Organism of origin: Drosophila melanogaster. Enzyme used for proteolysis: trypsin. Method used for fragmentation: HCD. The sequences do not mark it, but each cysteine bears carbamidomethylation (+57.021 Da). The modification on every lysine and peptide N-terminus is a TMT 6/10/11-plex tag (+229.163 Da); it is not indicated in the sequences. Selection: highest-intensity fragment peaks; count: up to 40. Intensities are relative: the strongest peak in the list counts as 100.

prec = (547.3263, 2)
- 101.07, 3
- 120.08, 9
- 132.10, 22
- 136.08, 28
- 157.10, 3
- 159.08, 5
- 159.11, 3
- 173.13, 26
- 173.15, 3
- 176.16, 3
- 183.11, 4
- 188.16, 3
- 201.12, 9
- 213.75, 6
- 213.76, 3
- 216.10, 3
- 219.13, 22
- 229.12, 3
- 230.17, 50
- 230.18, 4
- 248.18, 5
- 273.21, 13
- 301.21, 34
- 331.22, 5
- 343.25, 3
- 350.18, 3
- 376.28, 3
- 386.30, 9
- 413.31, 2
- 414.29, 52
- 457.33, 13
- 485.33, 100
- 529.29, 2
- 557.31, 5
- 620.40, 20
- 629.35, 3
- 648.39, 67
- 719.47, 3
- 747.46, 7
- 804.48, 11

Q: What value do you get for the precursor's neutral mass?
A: It is 1092.638 Da, since (m/z − 1.00728) × 2 gives that value.

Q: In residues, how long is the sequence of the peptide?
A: Peptide length = 9 residues.

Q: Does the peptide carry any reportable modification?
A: Modifications to report: none.

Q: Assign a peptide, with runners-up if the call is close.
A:
  ALAYVGASI | 99%

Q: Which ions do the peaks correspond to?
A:
y1: 132.10
Imm-Y: 136.08
int VG: 157.10
int AS: 159.08
y2-H2O: 201.12
int GAS: 216.10
y2: 219.13
cleaved tag: 230.17
a1: 273.21
b1: 301.21
a2: 386.30
b2: 414.29
a3: 457.33
b3: 485.33
a4: 620.40
b4: 648.39
a5: 719.47
b5: 747.46
b6: 804.48